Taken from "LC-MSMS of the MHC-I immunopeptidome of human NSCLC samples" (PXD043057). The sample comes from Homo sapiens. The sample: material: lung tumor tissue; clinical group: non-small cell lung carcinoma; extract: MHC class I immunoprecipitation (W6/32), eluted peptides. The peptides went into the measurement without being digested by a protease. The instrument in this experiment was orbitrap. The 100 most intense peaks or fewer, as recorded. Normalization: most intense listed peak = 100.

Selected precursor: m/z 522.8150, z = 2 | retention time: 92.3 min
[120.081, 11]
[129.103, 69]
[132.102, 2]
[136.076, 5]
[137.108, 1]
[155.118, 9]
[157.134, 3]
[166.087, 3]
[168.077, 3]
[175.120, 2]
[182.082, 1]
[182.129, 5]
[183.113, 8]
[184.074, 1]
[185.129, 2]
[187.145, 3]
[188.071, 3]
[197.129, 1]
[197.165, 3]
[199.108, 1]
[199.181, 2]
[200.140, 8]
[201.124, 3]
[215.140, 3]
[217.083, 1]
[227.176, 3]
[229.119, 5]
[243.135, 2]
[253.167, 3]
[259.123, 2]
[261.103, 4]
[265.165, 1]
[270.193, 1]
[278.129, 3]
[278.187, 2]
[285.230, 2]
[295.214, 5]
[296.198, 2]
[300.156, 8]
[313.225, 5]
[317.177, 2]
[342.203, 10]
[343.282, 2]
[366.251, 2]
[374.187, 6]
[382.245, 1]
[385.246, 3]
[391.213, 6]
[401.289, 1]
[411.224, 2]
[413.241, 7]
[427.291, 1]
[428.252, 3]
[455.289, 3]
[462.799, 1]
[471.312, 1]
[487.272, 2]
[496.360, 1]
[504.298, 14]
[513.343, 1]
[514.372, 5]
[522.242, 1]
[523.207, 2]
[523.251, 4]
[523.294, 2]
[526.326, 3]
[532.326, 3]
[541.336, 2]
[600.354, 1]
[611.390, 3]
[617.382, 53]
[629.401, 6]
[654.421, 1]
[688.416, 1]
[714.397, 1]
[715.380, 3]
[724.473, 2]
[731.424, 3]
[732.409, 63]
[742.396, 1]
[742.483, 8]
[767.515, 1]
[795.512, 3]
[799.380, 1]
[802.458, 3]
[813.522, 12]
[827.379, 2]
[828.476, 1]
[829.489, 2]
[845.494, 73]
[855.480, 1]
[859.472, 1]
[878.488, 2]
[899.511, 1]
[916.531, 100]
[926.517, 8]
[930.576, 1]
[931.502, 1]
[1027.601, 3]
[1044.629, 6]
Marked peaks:
| m/z | ion |
|---|---|
| 278.129 | y2 +RC |
| 391.213 | y3 +L |
| 504.298 | y4 +I |
| 617.382 | y5 +I |
| 732.409 | y6 +D |
| 845.494 | y7 +I |
| 916.531 | y8 +A |
| 200.140 | b2 +KA |
| 313.225 | b3 +I |
| 428.252 | b4 +D |
| 541.336 | b5 +I |
| 654.421 | b6 +I |
| 261.103 | y2-NH3 |
| 374.187 | y3-NH3 |
| 487.272 | y4-NH3 |
| 600.354 | y5-NH3 |
| 714.397 | y6-H2O |
| 715.380 | y6-NH3 |
| 899.511 | y8-NH3 |
| 182.129 | b2-H2O |
| 183.113 | b2-NH3 |
| 295.214 | b3-H2O |
| 296.198 | b3-NH3 |
| 411.224 | b4-NH3 |
| 285.230 | a3 |
| 513.343 | a5 |
| 1044.629 | parent |
| 157.134 | internal-AI-CO |
| 185.129 | internal-AI |
| 199.181 | internal-II-CO |
| 201.124 | internal-ID-CO |
| 227.176 | internal-II |
| 229.119 | internal-ID |
| 270.193 | internal-LR |
| 300.156 | internal-AID |
| 342.203 | internal-IDI |
| 413.241 | internal-AIDI |
| 455.289 | internal-IDII |
| 496.360 | internal-IILR |
Proposed peptide: KAIDIILRC (very high)
Calculated mass: 1043.6161 Da | Share of listed intensity explained: 65% | Backbone bonds with an ion: 7 of 8 | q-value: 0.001 | Precursor neutral mass: 1043.615 Da | Residues the ladder does not order: R8-C9